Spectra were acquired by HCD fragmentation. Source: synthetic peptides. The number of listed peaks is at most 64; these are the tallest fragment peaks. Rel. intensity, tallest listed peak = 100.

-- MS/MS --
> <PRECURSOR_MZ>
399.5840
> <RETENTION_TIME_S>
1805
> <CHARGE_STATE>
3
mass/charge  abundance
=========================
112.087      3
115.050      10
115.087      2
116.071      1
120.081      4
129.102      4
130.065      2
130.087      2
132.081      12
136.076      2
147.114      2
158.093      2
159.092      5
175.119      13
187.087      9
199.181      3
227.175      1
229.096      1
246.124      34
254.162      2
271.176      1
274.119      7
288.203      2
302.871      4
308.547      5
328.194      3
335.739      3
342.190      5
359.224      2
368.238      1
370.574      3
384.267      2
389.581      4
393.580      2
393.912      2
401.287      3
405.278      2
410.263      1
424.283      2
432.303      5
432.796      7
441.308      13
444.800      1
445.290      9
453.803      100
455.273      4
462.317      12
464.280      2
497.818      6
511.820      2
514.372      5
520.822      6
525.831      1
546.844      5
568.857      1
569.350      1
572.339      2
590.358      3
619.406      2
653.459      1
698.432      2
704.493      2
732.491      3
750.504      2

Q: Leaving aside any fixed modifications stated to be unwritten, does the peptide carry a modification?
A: Nope.

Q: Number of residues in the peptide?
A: 9 residues long.

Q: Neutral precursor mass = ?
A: 1195.730 Da, the result of (m/z minus 1.00728) times 3.

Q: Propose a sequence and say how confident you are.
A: {"SWPRRLLLR": "99%"}

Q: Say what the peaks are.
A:
112.087: immonium R-NH3
158.093: y(1)-NH3
159.092: immonium W
175.119: y(1)
199.181: int LL-CO
227.175: int LL
246.124: a(2)
254.162: int PR
271.176: y(2)-NH3
274.119: b(2)
288.203: y(2)
308.547: y(7)^3+
335.739: y(5)^2+
342.190: b(5)^2+
370.574: y(8)^3+
393.580: p-H2O^3+
393.912: p-NH3^3+
401.287: y(3)
405.278: y(6)-NH3^2+
410.263: int PRR
453.803: y(7)-NH3^2+
455.273: b(7)^2+
462.317: y(7)^2+
511.820: b(8)^2+
514.372: y(4)
546.844: y(8)-NH3^2+